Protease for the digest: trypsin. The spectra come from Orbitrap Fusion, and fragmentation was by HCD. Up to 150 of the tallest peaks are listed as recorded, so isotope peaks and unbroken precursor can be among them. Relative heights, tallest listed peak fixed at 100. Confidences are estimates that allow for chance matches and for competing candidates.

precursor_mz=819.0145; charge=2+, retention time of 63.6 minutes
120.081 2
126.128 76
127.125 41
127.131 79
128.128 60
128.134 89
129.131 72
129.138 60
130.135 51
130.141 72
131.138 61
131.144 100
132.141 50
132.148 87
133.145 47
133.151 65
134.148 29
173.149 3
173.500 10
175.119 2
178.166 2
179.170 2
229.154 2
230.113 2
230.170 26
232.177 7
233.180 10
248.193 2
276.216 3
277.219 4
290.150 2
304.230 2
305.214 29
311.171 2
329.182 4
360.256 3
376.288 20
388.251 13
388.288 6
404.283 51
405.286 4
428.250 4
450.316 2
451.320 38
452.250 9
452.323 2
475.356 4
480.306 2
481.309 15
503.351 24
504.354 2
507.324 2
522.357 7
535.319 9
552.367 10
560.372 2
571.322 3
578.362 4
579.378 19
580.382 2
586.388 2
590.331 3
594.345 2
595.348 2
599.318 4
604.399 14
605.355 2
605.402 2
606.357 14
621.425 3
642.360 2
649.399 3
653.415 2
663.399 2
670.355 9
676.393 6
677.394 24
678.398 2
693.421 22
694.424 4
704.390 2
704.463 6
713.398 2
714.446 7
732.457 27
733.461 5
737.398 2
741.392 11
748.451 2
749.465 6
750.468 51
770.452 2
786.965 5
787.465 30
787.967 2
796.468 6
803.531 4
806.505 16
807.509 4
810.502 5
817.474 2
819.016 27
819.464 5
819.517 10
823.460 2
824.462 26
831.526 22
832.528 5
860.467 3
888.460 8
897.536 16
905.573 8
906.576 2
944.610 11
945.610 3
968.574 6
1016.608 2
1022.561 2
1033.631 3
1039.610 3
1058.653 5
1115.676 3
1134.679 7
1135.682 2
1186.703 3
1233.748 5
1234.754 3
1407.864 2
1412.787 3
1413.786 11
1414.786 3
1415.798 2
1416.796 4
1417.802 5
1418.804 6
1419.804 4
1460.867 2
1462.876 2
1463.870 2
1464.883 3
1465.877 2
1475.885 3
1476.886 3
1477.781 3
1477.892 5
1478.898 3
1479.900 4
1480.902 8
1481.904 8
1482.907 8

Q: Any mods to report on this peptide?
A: Yes. To report: a TMTpro tag on the N-terminus and a TMTpro tag on K10.

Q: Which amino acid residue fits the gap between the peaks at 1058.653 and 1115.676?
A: Here the gap is 57.023, a match for glycine (G) with its residue mass of 57.021.

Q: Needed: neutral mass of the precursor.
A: 1636.014 Da, obtained as 2 × (m/z − 1.00728).

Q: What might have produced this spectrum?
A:
  [+304.2071]-VVTQVINGAK[+304.2071]: very high, 99%

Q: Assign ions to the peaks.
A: 451.320 y_1 | 522.357 y_2 | 579.378 y_3 | 693.421 y_4 | 806.505 y_5 | 905.573 y_6 | 1033.631 y_7 | 1134.679 y_8 | 1233.748 y_9 | 404.283 b_1 | 503.351 b_2 | 604.399 b_3 | 732.457 b_4 | 831.526 b_5 | 944.610 b_6 | 1058.653 b_7 | 1115.676 b_8 | 1186.703 b_9 | 676.393 y_4-NH3 | 1016.608 y_7-NH3 | 586.388 b_3-H2O | 714.446 b_4-H2O | 376.288 a_1 | 475.356 a_2 | 704.463 a_4 | 803.531 a_5 | 810.502 parent-NH3++ | 819.016 parent++ | 311.171 internal VTQ-H2O | 329.182 internal VTQ | 428.250 internal VTQV | 305.214 whole tag | 126.128 reporter | 127.125 reporter | 127.131 reporter | 128.128 reporter | 128.134 reporter | 129.131 reporter | 129.138 reporter | 130.135 reporter | 130.141 reporter | 131.138 reporter | 131.144 reporter | 132.141 reporter | 132.148 reporter | 133.145 reporter | 133.151 reporter | 134.148 reporter | 405.286 b_1 M+1 | 452.323 y_1 M+1 | 504.354 b_2 M+1 | 580.382 y_3 M+1 | 605.402 b_3 M+1 | 694.424 y_4 M+1 | 733.461 b_4 M+1 | 807.509 y_5 M+1 | 819.517 parent++ M+1 | 832.528 b_5 M+1 | 906.576 y_6 M+1 | 945.610 b_6 M+1 | 1135.682 y_8 M+1 | 1234.754 y_9 M+1
Likely co-fragmented peptide: [+304.2071]-M[+15.9949]FAAFPTTK[+304.2071], charge 2, m/z 819.46; its peaks: 552.367 y_2 | 599.318 b_2 | 653.415 y_3 | 670.355 b_3 | 741.392 b_4 | 750.468 y_4 | 888.460 b_5 | 897.536 y_5 | 968.574 y_6 | 1039.610 y_7